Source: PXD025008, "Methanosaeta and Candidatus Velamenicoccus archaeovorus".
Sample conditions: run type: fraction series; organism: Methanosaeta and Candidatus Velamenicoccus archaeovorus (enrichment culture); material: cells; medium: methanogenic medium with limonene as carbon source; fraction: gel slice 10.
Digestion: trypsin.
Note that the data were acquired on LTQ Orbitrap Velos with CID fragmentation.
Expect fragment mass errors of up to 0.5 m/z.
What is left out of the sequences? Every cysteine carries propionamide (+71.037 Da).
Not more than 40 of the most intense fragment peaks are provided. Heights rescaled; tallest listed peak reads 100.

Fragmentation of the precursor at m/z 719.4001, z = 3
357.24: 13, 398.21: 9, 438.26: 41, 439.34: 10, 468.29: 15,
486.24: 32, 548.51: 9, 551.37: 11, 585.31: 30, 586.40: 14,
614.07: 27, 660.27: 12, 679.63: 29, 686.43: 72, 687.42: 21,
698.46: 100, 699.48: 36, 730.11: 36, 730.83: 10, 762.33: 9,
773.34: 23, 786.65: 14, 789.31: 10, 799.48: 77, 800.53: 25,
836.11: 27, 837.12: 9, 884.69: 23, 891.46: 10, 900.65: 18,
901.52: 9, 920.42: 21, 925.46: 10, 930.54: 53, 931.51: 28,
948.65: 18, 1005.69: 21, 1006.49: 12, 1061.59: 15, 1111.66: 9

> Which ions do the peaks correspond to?
357.24: y3
398.21: b7++
468.29: b4-H2O or y4-H2O
486.24: y4
548.51: b10++
585.31: y5
586.40: y5 13C
614.07: b11++
679.63: b12++
686.43: y6
687.42: y6 13C
698.46: b6
699.48: b6 13C
730.11: y13++
786.65: y14++ or b14++
799.48: y7
800.53: y7 13C
836.11: y15++ or b15++
884.69: y16++
891.46: b16-H2O++
900.65: b16++
930.54: y8
931.51: y8 13C
948.65: y17++
1005.69: b18++
1061.59: y9

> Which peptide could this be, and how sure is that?
FLKPVIPGDQMMITVEPIK (99%)